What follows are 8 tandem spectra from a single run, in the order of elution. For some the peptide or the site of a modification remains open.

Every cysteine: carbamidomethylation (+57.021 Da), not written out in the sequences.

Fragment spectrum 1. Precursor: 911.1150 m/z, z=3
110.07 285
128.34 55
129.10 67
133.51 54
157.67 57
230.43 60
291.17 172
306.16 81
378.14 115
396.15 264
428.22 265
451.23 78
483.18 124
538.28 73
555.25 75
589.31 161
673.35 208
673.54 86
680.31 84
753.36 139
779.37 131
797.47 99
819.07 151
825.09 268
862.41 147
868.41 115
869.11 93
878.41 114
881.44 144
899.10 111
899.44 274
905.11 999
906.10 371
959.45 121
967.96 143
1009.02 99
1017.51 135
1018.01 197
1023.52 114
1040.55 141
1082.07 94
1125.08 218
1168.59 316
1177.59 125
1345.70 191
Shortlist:
#1 EEHSSKVQTSLCPAHQDKLQHGSK (confidence 0.90)
Backbone bonds with an ion: 11 of 23
Neutral mass: 2730.323 Da
Marked peaks: y3 291.17, y4 428.22, y7 797.47, y9 1040.55, y10^2 589.31, y12 1345.70, y12^2 673.35, y13^2 753.36, y18^2 1017.51, y20^2 1125.08, y21^2 1168.59, y22^3 825.09, b3 396.15, b4 483.18, y1-18 129.10, y5-18 538.28, y9-17 1023.52, y17-17^2 959.45, b3-18 378.14, b7-18 779.37, precursor-18^3 905.11, internal PAH 306.16, imm H 110.07, y18^2 iso1 1018.01

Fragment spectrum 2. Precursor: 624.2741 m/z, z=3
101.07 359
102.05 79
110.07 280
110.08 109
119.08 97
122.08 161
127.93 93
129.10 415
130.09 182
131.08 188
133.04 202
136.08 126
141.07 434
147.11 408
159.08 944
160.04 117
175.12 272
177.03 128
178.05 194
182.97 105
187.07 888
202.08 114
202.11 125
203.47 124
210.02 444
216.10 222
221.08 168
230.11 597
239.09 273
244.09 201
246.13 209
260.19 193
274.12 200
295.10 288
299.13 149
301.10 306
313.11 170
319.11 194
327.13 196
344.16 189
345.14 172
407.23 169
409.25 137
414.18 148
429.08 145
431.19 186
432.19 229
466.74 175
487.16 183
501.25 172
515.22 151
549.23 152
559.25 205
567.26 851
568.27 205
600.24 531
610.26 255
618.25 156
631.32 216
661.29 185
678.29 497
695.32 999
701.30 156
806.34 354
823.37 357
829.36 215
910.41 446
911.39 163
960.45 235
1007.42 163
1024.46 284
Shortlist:
#1 GEGTCITQNSQQCM[Oxidation]LK (confidence 0.99)
Backbone bonds with an ion: 12 of 15
Neutral mass: 1869.800 Da
Marked peaks: y1 147.11, y2 260.19, y3 407.23, y4 567.26, y5 695.32, y6 823.37, y7 910.41, y8 1024.46, b2 187.07, b3 244.09, b4 345.14, b6 618.25, y1-18 129.10, y1-17 130.09, y5-64 631.32, y5-17 678.29, y6-17 806.34, y8-64 960.45, y8-17 1007.42, b4-18 327.13, b5-18 487.16, b6-18 600.24, b7-18 701.30, b8-18 829.36, a2 159.08, a3 216.10, internal NS 202.08, internal TQ 230.11, internal CI-28 246.13, internal CI 274.12, internal GTC-18 301.10, internal GTC 319.11, internal TQN 344.16, internal TQNS 431.19, internal GTCI 432.19, imm Q 101.07, imm E 102.05, imm C(cam) 133.04

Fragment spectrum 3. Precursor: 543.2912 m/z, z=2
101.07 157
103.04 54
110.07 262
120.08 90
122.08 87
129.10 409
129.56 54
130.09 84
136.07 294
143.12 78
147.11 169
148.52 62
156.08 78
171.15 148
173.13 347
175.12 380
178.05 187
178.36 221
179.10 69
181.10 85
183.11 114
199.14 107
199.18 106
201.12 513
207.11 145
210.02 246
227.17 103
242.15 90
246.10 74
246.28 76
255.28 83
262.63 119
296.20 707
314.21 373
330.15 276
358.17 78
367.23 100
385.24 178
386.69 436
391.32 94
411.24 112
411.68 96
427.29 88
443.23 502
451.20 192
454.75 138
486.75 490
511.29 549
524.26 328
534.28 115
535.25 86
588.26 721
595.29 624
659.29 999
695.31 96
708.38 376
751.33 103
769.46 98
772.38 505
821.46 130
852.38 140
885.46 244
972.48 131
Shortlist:
#1 LSLLAHM[Oxidation]ER (confidence 0.99)
Backbone bonds with an ion: 7 of 8
Neutral mass: 1084.568 Da
Marked peaks: y1 175.12, y3 451.20, y4 588.26, y5 659.29, y5^2 330.15, y6 772.38, y6^2 386.69, y7 885.46, y7^2 443.23, y8 972.48, y8^2 486.75, b2 201.12, b3 314.21, b4 427.29, y4-64 524.26, y5-64 595.29, y6-64 708.38, y7-64 821.46, y7-64^2 411.24, y8-64^2 454.75, b2-18 183.11, b3-18 296.20, a2 173.13, precursor-64^2 511.29, precursor-18^2 534.28, internal LL-28 199.18, internal LL 227.17, internal SLLA 385.24, imm H 110.07

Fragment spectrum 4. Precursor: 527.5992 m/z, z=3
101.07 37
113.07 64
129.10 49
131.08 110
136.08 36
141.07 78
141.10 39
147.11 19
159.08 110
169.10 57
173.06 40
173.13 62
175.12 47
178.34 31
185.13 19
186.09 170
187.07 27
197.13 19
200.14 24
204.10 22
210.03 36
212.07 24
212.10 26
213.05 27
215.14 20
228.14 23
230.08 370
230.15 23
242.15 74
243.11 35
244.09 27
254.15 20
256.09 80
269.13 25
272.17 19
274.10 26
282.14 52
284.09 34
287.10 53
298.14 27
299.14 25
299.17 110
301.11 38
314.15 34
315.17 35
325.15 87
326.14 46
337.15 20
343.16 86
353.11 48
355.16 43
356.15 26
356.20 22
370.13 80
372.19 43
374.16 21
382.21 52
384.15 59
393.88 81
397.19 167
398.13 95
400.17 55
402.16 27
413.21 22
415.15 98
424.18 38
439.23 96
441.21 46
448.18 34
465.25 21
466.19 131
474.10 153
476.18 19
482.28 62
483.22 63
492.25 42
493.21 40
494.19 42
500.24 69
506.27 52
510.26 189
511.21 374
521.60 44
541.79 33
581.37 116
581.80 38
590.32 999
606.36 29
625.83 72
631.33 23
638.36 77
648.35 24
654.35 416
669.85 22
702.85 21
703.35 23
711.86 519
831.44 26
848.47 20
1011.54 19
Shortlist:
#1 GTDGAPAYSIYGRPR (confidence 0.99)
Backbone bonds with an ion: 10 of 14
Neutral mass: 1579.776 Da
Marked peaks: y1 175.12, y2 272.17, y5 648.35, y7 848.47, y8 1011.54, y8^2 506.27, y9^2 541.79, y10^2 590.32, y11^2 625.83, y12^2 654.35, y13^2 711.86, b2 159.08, b3 274.10, b5 402.16, y5-17 631.33, y7-17 831.44, y10-17^2 581.80, y13-18^2 702.85, y13-17^2 703.35, b2-18 141.07, b3-18 256.09, a2 131.08, a5 374.16, precursor-18^3 521.60, internal DGA 244.09, imm Y 136.08

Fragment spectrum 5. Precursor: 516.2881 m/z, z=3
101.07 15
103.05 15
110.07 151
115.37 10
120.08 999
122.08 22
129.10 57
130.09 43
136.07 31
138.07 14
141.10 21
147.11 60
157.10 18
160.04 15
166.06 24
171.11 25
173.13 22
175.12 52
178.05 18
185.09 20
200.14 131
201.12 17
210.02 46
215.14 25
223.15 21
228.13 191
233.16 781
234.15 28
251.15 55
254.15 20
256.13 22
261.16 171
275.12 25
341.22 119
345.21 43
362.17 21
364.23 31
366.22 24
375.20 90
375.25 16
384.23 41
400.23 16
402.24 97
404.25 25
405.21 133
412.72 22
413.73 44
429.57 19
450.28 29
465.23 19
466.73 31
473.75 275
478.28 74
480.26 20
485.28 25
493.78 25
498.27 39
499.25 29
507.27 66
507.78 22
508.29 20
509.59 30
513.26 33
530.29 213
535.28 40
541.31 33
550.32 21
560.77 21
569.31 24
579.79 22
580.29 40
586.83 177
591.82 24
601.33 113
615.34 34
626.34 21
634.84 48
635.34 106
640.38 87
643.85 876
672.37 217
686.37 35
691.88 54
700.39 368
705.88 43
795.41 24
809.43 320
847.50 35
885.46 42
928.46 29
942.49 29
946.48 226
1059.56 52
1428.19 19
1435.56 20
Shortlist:
#1 FLNLIHHAAQGPTK (confidence 0.99)
Backbone bonds with an ion: 12 of 13
Neutral mass: 1545.842 Da
Marked peaks: y1 147.11, y3 345.21, y4 402.24, y5 530.29, y6 601.33, y7 672.37, y8 809.43, y8^2 405.21, y9 946.48, y9^2 473.75, y10 1059.56, y11^2 586.83, y12^2 643.85, y12^3 429.57, y13^2 700.39, b2 261.16, b3 375.20, y1-18 129.10, y1-17 130.09, y4-18 384.23, y5-17 513.26, y9-18 928.46, y9-17^2 465.23, y12-18^2 634.84, y12-17^2 635.34, b13-18^2 691.88, a2 233.16, internal LN-28 200.14, internal IH-28 223.15, internal LN 228.13, internal IH 251.15, internal GPT 256.13, internal HH 275.12, internal LNL 341.22, internal LIH 364.23, imm Q 101.07, imm H 110.07, imm F 120.08

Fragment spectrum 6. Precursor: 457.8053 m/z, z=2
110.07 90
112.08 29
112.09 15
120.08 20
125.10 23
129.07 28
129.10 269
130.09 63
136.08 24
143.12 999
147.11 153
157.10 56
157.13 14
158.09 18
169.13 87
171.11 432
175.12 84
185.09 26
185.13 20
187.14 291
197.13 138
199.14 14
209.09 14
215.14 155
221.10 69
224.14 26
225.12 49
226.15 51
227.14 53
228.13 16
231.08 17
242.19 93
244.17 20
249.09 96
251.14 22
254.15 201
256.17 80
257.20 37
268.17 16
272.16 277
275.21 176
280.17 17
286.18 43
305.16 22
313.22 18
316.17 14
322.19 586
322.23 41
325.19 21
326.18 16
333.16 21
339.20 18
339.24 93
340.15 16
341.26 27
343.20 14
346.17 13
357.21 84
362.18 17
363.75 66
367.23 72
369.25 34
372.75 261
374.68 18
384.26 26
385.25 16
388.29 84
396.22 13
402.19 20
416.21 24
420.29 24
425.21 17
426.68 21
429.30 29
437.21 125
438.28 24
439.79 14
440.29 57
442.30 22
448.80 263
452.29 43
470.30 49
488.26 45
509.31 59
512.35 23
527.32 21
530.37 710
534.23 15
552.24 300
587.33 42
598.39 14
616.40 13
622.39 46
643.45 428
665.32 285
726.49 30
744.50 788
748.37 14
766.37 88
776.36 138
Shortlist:
#1 GLTLAALKK (confidence 0.99)
Backbone bonds with an ion: 7 of 8
Neutral mass: 913.596 Da
Marked peaks: y1 147.11, y2 275.21, y3 388.29, y5 530.37, y6 643.45, y6^2 322.23, y7 744.50, y7^2 372.75, y8^2 429.30, b2 171.11, b3 272.16, b4 385.25, b6 527.32, y1-18 129.10, y1-17 130.09, y2-18 257.20, y4-17 442.30, y7-18 726.49, y7-18^2 363.75, y8-18^2 420.29, b3-18 254.15, b4-18 367.23, b5-18 438.28, b6-18 509.31, b7-18 622.39, a2 143.12, a3 244.17, precursor-18^2 448.80, internal LA-28 157.13, internal LA 185.13, internal LT-28 187.14, internal LT-18 197.13, internal LT 215.14, internal LK 242.19, internal LAA 256.17, internal TLA-18 268.17, internal TLA 286.18, internal ALK 313.22, internal TLAA 357.21, internal LAAL 369.25, internal AALK 384.26

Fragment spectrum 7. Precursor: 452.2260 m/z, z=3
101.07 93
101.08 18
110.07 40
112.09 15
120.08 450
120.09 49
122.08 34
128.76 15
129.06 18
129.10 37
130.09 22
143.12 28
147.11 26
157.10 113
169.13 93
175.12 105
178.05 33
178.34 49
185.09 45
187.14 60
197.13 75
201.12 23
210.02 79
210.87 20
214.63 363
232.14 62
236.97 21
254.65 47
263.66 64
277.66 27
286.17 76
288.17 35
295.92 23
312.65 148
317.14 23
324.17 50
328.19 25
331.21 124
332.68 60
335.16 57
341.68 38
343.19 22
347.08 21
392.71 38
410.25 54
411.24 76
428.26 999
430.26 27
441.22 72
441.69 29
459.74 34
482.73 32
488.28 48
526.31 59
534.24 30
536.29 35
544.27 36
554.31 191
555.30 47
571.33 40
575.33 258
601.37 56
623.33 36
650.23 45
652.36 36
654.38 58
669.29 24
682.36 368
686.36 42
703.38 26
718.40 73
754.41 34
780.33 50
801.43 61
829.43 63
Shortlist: unidentified
Neutral mass: 1353.656 Da

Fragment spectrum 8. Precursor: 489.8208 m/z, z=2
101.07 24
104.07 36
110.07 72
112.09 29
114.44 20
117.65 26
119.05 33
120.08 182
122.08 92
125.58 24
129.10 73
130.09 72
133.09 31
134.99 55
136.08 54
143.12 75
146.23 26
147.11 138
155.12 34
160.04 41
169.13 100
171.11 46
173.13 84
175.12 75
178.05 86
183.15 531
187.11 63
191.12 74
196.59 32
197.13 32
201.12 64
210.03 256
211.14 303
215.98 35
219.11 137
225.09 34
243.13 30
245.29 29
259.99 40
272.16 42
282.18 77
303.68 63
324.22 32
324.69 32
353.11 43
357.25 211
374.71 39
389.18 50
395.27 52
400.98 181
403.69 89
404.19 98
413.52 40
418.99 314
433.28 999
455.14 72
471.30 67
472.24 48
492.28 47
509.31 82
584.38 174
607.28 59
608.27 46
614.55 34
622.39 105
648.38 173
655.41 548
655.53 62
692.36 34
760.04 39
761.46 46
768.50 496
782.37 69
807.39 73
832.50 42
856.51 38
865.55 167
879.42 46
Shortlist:
#1 LPLALNPLK (confidence 0.99)
Backbone bonds with an ion: 7 of 8
Neutral mass: 977.627 Da
Marked peaks: y1 147.11, y3 357.25, y4 471.30, y5 584.38, y6 655.41, y7 768.50, y8 865.55, y8^2 433.28, b2 211.14, b3 324.22, b4 395.27, b6 622.39, y1-18 129.10, y1-17 130.09, a2 183.15, internal PLA 282.18, internal PLALN 509.31

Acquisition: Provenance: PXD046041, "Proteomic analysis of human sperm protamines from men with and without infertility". Biological source: Homo sapiens. Sample details: material: sperm; extract: acid-extracted protamines, gel bands of protamine 1 and 2. Digestion of the proteins employed trypsin. Which instrument? Orbitrap Fusion Lumos.